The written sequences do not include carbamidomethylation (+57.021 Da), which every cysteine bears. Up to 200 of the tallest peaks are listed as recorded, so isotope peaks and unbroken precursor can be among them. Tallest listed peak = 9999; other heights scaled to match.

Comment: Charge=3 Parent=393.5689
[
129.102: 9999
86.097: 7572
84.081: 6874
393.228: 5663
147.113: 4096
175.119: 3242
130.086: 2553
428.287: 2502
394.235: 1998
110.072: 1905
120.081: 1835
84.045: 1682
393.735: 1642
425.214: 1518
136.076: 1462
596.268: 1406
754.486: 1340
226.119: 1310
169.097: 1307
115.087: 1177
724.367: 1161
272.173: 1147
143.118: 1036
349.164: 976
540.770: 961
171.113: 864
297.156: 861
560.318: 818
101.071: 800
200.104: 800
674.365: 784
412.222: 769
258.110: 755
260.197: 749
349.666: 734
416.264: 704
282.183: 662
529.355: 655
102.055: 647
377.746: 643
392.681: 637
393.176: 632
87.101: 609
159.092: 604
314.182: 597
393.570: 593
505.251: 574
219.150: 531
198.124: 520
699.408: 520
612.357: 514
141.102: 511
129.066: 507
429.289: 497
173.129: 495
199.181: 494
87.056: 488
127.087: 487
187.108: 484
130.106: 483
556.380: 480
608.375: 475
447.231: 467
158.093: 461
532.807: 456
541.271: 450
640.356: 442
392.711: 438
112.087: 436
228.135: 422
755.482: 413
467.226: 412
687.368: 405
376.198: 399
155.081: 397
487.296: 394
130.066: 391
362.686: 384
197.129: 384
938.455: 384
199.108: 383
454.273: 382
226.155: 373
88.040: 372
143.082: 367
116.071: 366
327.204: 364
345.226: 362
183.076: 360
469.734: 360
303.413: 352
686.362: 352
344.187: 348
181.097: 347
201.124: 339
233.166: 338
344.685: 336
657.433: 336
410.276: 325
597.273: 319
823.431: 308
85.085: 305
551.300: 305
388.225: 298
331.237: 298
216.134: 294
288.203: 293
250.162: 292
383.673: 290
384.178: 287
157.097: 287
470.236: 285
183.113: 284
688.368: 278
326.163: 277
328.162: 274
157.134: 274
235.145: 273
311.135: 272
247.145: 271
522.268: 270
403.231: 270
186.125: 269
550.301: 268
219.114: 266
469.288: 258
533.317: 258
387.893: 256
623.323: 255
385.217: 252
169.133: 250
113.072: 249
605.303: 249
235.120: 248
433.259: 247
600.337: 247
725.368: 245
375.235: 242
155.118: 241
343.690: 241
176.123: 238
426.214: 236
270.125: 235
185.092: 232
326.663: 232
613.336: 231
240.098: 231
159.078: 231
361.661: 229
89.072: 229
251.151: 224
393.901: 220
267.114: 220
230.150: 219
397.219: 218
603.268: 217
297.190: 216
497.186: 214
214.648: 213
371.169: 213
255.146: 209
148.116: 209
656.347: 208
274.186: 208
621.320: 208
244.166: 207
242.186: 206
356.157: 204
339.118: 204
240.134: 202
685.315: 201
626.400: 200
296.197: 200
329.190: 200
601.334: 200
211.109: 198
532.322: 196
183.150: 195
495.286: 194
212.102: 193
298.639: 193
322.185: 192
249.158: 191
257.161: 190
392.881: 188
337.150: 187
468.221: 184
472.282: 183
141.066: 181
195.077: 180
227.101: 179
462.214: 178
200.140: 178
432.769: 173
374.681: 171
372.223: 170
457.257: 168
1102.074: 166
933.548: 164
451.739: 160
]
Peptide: PQAQPTKPALK (0.99)
PTMs: none; Chemical formula: C53H91N15O15; Calculated mass: 1177.6819 Da; Error: +2.5 ppm; Cleavages seen: 9 of 10; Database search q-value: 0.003; Protein: Double-stranded RNA-binding protein Staufen homolog 1 (STAU1, O95793); Protein positions: 357-367; Organism: Homo sapiens; Observed mass: 1177.685 Da; Specificity: one end was not made by the enzyme
Annotated peaks: 129.102 -> y1-H2O, 86.097 -> Imm-L/I, 84.081 -> Imm-K-NH3, 147.113 -> y1, 130.086 -> y1-NH3, 428.287 -> y4, 84.045 -> Imm-Q-NH3, 425.214 -> b4, 754.486 -> y7, 226.119 -> b2, 297.156 -> b3, 101.071 -> Imm-Q, 260.197 -> y2, 282.183 -> int. PAL, 377.746 -> y7^2+, 87.101 -> Imm-L/I 13C, 393.570 -> precursor^3+, 198.124 -> a2, 429.289 -> y4 13C, 130.106 -> y1-H2O 13C, 556.380 -> y5, 608.375 -> int. PTKPAL, 532.807 -> y10-NH3^2+, 327.204 -> int. PTK, 657.433 -> y6, 410.276 -> y4-H2O, 85.085 -> Imm-K-NH3 13C, 388.225 -> precursor-NH3^3+ 13C, 331.237 -> y3, 328.162 -> int. QAQ, 522.268 -> b5, 387.893 -> precursor-NH3^3+, 605.303 -> b6-H2O, 433.259 -> y8-NH3^2+, 426.214 -> b4 13C, 393.901 -> precursor^3+ 13C, 397.219 -> a4, 297.190 -> int. KPA, 214.648 -> y4^2+, 148.116 -> y1 13C, 242.186 -> y2-H2O, 532.322 -> y10-H2O^2+, 432.769 -> y8-H2O^2+, 451.739 -> b9-NH3^2+

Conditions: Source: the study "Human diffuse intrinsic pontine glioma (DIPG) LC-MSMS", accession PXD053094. The sample was sourced from Homo sapiens. Sample details: material: anti-Flag immunoprecipitate from whole-cell lysate; extract: Flag affinity pull-down, SDS-PAGE gel bands. Digestion: trypsin. These are HCD spectra acquired on Q Exactive HF.